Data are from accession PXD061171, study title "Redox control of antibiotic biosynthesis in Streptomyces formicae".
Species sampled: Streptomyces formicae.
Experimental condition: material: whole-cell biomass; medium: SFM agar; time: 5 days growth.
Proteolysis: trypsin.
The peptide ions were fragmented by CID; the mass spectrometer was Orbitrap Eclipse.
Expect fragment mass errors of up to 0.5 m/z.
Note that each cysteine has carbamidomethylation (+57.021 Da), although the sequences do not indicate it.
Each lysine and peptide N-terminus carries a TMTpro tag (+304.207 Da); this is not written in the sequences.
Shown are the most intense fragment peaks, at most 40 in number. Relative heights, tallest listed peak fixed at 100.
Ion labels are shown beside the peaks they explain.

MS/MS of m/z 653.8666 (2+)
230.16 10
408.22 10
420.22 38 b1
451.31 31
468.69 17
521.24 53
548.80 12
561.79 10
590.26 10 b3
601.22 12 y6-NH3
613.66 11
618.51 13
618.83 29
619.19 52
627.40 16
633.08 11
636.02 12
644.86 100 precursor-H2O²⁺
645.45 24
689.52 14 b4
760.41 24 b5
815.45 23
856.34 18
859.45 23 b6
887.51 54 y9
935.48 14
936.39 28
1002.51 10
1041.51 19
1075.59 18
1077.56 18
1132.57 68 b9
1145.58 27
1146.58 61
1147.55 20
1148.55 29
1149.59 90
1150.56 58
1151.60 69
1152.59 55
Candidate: DGLVAVASDR (99%)
Modified residues: only the fixed ones; Monoisotopic mass: 1305.7213 Da; Precursor error: -2.0 ppm; Matched intensity: 28%; Backbone bonds with an ion: 6 of 9; From protein: Iron-dependent repressor IdeR/DtxR (KY5_3571, A0A291QA65); Observed mass: 1305.719 Da; Order taken from the database: G2-L3, A7-D9